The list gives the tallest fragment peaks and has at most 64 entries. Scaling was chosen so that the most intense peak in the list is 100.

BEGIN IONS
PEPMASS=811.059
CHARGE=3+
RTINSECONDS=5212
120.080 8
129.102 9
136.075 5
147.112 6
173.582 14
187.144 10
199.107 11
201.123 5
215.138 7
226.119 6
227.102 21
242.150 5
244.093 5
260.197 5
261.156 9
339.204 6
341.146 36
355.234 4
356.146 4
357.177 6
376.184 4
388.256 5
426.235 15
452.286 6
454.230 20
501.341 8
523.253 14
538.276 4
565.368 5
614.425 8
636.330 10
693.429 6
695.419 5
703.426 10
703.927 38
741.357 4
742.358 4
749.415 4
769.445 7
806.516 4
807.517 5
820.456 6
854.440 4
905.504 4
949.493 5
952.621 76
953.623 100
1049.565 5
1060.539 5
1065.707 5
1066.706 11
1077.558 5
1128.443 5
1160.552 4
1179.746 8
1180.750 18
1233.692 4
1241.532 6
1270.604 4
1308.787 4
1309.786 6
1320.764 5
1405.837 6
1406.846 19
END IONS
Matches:
1. IDQLEC(+45.99)DHQLIQEALIFDNK: 90%
Modified residues: methylthio (MMTS) blocking on C6; Molecular formula: C105H167N27O35S2; Calculated monoisotopic mass: 2430.1559 Da; Backbone bonds with an ion: 12 of 19; Precursor neutral mass: 2430.155 Da; Residues the ladder does not order: I1-Q3, L4-Q9
Peak labels:
* 120.080 = F immonium
* 129.102 = y1-H2O
* 147.112 = y1
* 201.123 = a2
* 261.156 = y2
* 357.177 = b3
* 376.184 = y3
* 523.253 = y4
* 636.330 = y5
* 749.415 = y6
* 820.456 = y7
* 949.493 = y8
* 1060.539 = y9-NH3
* 1077.558 = y9
* 1128.443 = b9
* 1241.532 = b10
Apparently also in the isolation window: ITPENLPQILLQLK, charge 2, m/z 810.49; its peaks: b2 215.138, y2 260.197, y3 388.256, y4 501.341, y5 614.425, y8 952.621, y9 1065.707, y10 1179.746, y11 1308.787, y12 1405.837

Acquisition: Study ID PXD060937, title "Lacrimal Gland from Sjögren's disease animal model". The biological source of the sample is Mus musculus. The enzyme used for digestion was trypsin. Instrument: Orbitrap Fusion ETD; fragmentation: HCD.